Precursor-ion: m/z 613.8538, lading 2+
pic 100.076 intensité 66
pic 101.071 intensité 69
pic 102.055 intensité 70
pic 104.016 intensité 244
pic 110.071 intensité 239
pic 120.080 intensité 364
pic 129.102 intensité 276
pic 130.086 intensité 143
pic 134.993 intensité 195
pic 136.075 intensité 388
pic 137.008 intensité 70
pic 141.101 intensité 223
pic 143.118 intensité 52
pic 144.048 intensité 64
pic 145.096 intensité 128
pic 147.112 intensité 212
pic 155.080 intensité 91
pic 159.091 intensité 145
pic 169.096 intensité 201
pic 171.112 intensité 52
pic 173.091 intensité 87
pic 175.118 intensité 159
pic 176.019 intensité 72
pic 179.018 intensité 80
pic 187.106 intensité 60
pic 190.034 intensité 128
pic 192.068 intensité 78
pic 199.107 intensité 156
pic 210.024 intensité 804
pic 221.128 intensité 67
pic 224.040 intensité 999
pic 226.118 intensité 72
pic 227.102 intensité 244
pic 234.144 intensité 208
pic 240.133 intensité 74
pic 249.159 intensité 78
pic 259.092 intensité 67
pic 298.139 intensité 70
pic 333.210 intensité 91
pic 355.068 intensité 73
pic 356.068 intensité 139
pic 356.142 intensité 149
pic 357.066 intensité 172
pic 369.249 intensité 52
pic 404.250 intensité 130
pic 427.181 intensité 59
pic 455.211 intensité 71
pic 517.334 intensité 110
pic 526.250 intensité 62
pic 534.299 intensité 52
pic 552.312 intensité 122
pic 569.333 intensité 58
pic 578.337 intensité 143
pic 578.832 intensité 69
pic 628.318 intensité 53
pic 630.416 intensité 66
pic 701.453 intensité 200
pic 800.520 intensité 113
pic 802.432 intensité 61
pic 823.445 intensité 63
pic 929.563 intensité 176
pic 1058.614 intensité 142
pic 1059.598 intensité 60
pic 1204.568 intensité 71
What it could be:
- APEEVALLAVSK (prob. 0.99)
Modified residues: none
Calculated mass: 1225.6918 Da
Precursor error: +1.0 ppm
Explained intensity: 32%
Order not fixed by the main ion series: none
Fragment annotation:
- 102.055: immonium E
- 129.102: y1-18
- 130.086: y1-17
- 141.101: a2
- 147.112: y1
- 169.096: b2
- 234.144: y2
- 298.139: b3
- 333.210: y3
- 356.142: internal-PEE
- 369.249: internal-ALLA
- 404.250: y4
- 427.181: b4
- 455.211: internal-PEEV
- 517.334: y5
- 526.250: b5
- 569.333: y11-18^2
- 578.337: y11^2
- 630.416: y6
- 701.453: y7
- 800.520: y8
- 929.563: y9
- 1058.614: y10

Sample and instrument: Proteolytic enzyme: trypsin. MS used: Q Exactive HF.